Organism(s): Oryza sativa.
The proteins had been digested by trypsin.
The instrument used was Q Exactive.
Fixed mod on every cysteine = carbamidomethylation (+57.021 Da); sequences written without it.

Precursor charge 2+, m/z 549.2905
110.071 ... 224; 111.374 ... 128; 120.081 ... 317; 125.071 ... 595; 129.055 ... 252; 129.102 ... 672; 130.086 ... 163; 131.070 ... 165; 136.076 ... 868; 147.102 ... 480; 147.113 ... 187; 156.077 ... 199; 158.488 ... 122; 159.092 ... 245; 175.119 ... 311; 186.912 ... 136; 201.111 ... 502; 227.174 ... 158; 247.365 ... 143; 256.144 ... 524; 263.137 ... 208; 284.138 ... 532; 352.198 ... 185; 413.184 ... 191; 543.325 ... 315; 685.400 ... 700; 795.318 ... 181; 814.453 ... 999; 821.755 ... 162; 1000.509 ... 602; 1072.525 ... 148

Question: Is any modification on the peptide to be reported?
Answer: Nope.

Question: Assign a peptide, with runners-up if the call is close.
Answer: PWEAAPGTIR
Probability: 0.99

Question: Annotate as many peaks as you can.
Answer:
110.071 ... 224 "n/a"; 111.374 ... 128 "n/a"; 120.081 ... 317 "n/a"; 125.071 ... 595 "n/a"; 129.055 ... 252 "n/a"; 129.102 ... 672 "n/a"; 130.086 ... 163 "n/a"; 131.070 ... 165 "n/a"; 136.076 ... 868 "n/a"; 147.102 ... 480 "n/a"; 147.113 ... 187 "n/a"; 156.077 ... 199 "n/a"; 158.488 ... 122 "n/a"; 159.092 ... 245 "imm. W"; 175.119 ... 311 "y1"; 186.912 ... 136 "n/a"; 201.111 ... 502 "n/a"; 227.174 ... 158 "n/a"; 247.365 ... 143 "n/a"; 256.144 ... 524 "a2"; 263.137 ... 208 "n/a"; 284.138 ... 532 "b2"; 352.198 ... 185 "n/a"; 413.184 ... 191 "b3"; 543.325 ... 315 "y5"; 685.400 ... 700 "y7"; 795.318 ... 181 "n/a"; 814.453 ... 999 "y8"; 821.755 ... 162 "n/a"; 1000.509 ... 602 "y9"; 1072.525 ... 148 "n/a"